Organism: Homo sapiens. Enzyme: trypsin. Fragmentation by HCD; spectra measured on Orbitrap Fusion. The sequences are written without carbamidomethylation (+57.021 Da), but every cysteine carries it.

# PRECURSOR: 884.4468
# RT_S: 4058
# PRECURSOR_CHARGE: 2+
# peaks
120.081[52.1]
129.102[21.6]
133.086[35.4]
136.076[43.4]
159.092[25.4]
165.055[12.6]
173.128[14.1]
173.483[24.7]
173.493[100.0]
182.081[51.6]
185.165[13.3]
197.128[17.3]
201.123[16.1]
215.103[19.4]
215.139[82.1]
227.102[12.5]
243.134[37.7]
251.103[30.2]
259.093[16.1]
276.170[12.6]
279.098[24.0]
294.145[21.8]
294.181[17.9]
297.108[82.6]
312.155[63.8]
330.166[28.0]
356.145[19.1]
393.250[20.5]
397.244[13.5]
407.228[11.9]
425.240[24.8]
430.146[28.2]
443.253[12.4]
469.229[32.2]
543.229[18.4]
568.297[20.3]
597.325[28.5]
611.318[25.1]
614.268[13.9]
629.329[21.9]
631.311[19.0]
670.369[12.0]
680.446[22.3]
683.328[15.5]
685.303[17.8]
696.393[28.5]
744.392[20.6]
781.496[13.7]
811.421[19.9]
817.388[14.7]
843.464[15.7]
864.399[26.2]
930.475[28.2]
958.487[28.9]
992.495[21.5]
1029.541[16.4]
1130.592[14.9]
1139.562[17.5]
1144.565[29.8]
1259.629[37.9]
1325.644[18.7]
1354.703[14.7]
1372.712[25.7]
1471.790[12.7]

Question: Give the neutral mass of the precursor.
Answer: The value is 1766.879 Da, the product of (m/z − 1.00728) and 2.

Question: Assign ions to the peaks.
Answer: 297.108: y_2; 215.139: a_2; 312.155: b_3-H2O; 120.081: imm. F; 182.081: y_1; 136.076: imm. Y; 1259.629: b_10; 243.134: b_2; 469.229: int(PEEL); 330.166: b_3; 864.399: y_7; 1372.712: b_11; 159.092: imm. W; 611.318: b_5-H2O; 425.240: b_4-H2O; 279.098: y_2-H2O; 629.329: b_5; 992.495: y_8; 568.297: int(PEELV); 215.103: int(VD); 356.145: int(PEE); 1325.644: y_10; 1139.562: y_9; 201.123: int(IS); 259.093: int(EE); 683.328: int(PEELVD); 1130.592: b_9; 1354.703: b_11-H2O; 173.128: int(IS-CO); 1471.790: b_12; 276.170: int(FK); 227.102: int(PE); 443.253: b_4

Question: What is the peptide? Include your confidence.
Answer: EISLWFKPEELVDY
Confidence: 99%

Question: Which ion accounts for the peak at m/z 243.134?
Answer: The peak at m/z 243.134 comes from b_2, that is, the first 2 residues (EI), charge 1+.